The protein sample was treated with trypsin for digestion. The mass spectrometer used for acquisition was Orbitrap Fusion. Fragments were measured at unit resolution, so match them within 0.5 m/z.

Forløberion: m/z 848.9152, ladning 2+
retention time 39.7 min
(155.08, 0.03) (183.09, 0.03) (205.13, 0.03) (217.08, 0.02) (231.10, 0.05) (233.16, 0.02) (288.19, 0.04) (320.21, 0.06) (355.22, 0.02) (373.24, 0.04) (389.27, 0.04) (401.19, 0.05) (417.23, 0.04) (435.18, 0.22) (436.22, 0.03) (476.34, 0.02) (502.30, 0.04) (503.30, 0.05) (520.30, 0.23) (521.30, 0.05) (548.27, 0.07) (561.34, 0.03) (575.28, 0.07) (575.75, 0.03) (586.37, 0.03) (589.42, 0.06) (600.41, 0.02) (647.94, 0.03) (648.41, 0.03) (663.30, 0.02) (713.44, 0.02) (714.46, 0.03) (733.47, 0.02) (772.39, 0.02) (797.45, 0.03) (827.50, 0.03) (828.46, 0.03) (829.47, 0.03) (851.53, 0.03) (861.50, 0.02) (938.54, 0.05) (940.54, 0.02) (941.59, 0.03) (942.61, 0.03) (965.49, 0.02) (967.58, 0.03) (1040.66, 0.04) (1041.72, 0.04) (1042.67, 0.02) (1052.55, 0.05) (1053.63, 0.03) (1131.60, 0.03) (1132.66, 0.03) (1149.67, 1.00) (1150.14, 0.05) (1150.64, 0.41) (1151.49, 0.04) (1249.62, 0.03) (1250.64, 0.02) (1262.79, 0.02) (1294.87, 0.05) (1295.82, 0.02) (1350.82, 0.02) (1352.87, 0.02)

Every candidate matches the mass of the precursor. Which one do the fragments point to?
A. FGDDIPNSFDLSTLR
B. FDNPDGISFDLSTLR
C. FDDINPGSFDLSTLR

A, FGDDIPNSFDLSTLR.

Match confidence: very high, 99%
Matched peaks:
288.19,y2
389.27,y3
476.34,y4
589.42,y5
851.53,y7
938.54,y8
1052.55,y9
1149.67,y10
575.28,y10^2+
1262.79,y11
205.13,b2
320.21,b3
435.18,b4
548.27,b5
1131.60,y10-H2O
828.46,b8-H2O
520.30,a5
965.49,a9
436.22,b4 isotope
1053.63,y9 isotope